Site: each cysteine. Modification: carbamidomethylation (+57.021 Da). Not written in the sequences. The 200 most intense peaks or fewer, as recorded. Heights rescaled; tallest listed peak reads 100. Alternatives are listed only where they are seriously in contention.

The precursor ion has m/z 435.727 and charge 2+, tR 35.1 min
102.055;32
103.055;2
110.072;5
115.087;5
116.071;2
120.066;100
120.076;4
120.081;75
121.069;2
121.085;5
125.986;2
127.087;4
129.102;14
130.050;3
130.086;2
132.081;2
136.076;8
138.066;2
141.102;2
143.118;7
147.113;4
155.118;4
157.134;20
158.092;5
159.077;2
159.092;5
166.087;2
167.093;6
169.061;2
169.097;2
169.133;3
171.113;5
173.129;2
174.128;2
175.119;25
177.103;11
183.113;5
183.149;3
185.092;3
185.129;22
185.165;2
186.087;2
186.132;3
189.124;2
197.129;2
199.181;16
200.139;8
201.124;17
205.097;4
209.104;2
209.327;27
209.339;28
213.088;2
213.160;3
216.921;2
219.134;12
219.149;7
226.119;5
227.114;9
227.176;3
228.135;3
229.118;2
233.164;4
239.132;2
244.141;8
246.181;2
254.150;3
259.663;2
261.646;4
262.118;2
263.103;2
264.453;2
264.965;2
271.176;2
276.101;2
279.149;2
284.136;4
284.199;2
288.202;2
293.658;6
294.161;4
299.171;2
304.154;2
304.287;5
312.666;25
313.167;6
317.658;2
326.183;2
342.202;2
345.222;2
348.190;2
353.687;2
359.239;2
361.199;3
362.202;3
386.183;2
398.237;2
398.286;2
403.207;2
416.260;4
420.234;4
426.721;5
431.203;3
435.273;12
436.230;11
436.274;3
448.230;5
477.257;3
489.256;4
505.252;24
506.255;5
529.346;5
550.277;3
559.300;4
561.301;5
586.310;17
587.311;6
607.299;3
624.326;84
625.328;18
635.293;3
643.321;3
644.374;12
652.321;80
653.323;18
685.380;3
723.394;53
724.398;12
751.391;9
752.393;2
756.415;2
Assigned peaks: y1 +T (120.07) | y2 +V (219.13) | b2 +SR (244.14) | b4 +GF (448.23) | b5 +G (505.25) | b6 +F (652.32) | b7 +V (751.39) | y1-H2O (102.06) | y2-H2O (201.12) | y3-H2O (348.19) | b2-NH3 (227.11) | b3-NH3 (284.14) | b4-NH3 (431.20) | b6-NH3 (635.29) | b6-H2O²⁺ (317.66) | a4 (420.23) | a5 (477.26) | a6 (624.33) | a7 (723.39) | prec-H2O²⁺ (426.72) | internal GFG (262.12) | internal RGF (361.20) | imm(F) (120.08) | y1 M+1 (121.07) | imm(F) M+1 (121.09) | b5 M+1 (506.26) | a6 M+1 (625.33) | b6 M+1 (653.32) | a7 M+1 (724.40) | b7 M+1 (752.39)
Candidates, best first: {"SRGFGFVT": 0.95}
Modified residues: none; Elemental formula: C40H59N11O11; Calculated monoisotopic mass: 869.4396 Da; Matched intensity: 54%; Cleavages seen: 5 of 7; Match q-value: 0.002; Observed mass: 869.439 Da; Peptide ends: one end was not made by the enzyme; Order taken from the database: S1-R2, G3-F4

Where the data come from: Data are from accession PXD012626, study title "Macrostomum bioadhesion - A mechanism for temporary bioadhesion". Sample from Macrostomum lignano. Conditions of this sample: strain: DV1. The peptides come from proteins digested with trypsin. Precursors were fragmented using HCD; instrument: Q Exactive.